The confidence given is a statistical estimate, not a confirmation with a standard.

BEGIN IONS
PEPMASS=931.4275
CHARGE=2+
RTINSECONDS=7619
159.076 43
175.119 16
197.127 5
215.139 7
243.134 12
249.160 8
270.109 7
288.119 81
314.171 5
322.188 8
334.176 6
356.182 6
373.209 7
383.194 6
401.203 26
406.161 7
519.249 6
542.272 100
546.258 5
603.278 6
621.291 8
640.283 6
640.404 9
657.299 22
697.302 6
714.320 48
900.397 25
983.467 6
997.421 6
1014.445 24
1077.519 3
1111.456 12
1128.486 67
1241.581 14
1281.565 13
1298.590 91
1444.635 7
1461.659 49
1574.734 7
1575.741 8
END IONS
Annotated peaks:
175.119 y1 +R
322.188 y2 +F
542.272 y4 +GY
657.299 y5 +N[+0.9840]
714.320 y6 +G
900.397 y7 +W
1014.445 y8 +N
1128.486 y9 +N
1298.590 y11 +GI
1461.659 y12 +Y
1574.734 y13 +L
159.076 b2 +SA
288.119 b3 +E
401.203 b4 +L
621.291 b6 +YG
997.421 y8-17
1111.456 y9-17
1281.565 y11-17
1444.635 y12-17
270.109 b3-18
383.194 b4-18
546.258 b5-18
603.278 b6-18
373.209 a4
215.139 internal EL-28
243.134 internal EL
314.171 internal AEL
334.176 internal LYG
1575.741 y13 13C
Match: SAELYGINNWGN[+0.9840]GYFR (very strong, 99%)
PTMs: deamidation on N12 | Chemical formula: C85H116N22O26 | Error: -1.4 ppm | Bond coverage: 13 of 15 | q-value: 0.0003 | Precursor neutral mass: 1860.840 Da | Order not fixed by the main ion series: S1-A2, G13-Y14

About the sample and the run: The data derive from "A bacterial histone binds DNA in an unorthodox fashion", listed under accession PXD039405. Digest: trypsin. Fragmented using HCD.